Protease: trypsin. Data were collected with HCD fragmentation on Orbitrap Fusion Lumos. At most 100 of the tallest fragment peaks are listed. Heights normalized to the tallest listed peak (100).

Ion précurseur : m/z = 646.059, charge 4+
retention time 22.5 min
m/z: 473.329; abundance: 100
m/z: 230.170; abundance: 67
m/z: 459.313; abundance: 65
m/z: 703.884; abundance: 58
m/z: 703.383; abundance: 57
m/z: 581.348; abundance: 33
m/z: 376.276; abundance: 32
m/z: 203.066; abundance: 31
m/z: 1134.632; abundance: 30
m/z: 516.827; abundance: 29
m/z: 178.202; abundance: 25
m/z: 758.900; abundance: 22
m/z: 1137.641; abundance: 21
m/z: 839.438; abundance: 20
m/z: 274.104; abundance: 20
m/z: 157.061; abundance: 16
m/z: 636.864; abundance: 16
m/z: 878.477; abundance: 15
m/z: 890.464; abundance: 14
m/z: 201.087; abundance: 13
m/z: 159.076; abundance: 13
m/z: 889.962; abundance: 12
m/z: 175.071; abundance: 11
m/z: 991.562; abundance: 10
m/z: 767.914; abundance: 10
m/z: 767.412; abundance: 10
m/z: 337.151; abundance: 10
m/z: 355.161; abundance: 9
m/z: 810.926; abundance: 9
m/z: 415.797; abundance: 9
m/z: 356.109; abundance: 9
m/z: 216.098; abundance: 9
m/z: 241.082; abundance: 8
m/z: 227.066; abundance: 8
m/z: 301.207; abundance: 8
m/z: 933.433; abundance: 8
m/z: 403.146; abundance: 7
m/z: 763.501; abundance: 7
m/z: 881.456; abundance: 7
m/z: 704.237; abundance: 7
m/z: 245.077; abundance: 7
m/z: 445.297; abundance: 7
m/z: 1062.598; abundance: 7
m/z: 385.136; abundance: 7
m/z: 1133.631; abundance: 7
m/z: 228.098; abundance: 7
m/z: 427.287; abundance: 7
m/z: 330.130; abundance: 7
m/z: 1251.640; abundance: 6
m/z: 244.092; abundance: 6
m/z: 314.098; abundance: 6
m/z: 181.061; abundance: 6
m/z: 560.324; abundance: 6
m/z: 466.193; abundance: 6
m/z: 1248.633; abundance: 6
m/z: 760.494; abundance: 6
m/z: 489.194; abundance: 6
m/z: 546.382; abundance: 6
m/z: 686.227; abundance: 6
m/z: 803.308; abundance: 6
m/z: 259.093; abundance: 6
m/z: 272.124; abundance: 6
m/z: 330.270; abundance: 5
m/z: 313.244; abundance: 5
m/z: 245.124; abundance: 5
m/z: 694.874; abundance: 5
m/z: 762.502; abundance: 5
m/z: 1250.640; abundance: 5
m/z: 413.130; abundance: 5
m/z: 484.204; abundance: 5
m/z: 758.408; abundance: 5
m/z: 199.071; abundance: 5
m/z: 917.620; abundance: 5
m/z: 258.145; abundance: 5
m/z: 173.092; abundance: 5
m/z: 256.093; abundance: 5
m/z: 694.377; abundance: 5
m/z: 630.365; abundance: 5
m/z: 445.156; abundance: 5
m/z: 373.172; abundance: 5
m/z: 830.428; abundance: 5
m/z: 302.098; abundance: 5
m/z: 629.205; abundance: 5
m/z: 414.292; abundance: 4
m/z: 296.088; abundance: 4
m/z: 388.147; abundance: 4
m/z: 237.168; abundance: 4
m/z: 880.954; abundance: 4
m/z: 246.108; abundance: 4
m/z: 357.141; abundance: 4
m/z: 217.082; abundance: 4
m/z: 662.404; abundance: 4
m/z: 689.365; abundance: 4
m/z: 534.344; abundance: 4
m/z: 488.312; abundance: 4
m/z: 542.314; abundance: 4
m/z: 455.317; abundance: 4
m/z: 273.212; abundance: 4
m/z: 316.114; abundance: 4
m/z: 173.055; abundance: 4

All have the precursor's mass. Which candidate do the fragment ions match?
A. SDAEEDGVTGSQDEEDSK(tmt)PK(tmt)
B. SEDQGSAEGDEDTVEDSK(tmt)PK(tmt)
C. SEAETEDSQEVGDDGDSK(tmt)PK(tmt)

(A)
Matched b and y ion counts: 18 for A, 9 for B and 8 for C.

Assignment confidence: 99%
Ions assigned: {"376.276": "y1", "473.329": "y2", "237.168": "y2^2", "415.797": "y3^2", "917.620": "y4", "459.313": "y4^2", "516.827": "y5^2", "581.348": "y6^2", "703.383": "y8^2", "767.412": "y9^2", "810.926": "y10^2", "839.438": "y11^2", "889.962": "y12^2", "203.066": "b2", "274.104": "b3", "403.146": "b4", "704.237": "b7", "803.308": "b8", "455.317": "y2-H2O", "636.864": "y7-H2O^2", "694.377": "y8-H2O^2", "694.874": "y8-NH3^2", "758.408": "y9-H2O^2", "758.900": "y9-NH3^2", "830.428": "y11-H2O^2", "880.954": "y12-H2O^2", "881.456": "y12-NH3^2", "256.093": "b3-H2O", "385.136": "b4-H2O", "629.205": "b6-H2O", "686.227": "b7-H2O", "175.071": "a2", "246.108": "a3", "159.076": "internal-TG", "173.055": "internal-DG", "173.092": "internal-AE-CO", "201.087": "internal-AE", "216.098": "internal-SQ", "217.082": "internal-ED-CO", "227.066": "internal-ED-H2O", "241.082": "internal-EE-H2O", "244.092": "internal-QD", "245.077": "internal-ED", "258.145": "internal-GVT", "259.093": "internal-EE", "272.124": "internal-DGV", "302.098": "internal-EDG", "316.114": "internal-DAE", "330.130": "internal-AEE", "373.172": "internal-DGVT", "388.147": "internal-GSQD", "427.287": "internal-SK(tmt)-H2O", "445.156": "internal-DAEE", "445.297": "internal-SK(tmt)", "542.314": "internal-DSK(tmt)-H2O", "560.324": "internal-DSK(tmt)", "689.365": "internal-EDSK(tmt)", "230.170": "whole tag", "703.884": "y8^2 M+1", "767.914": "y9^2 M+1", "890.464": "y12^2 M+1"}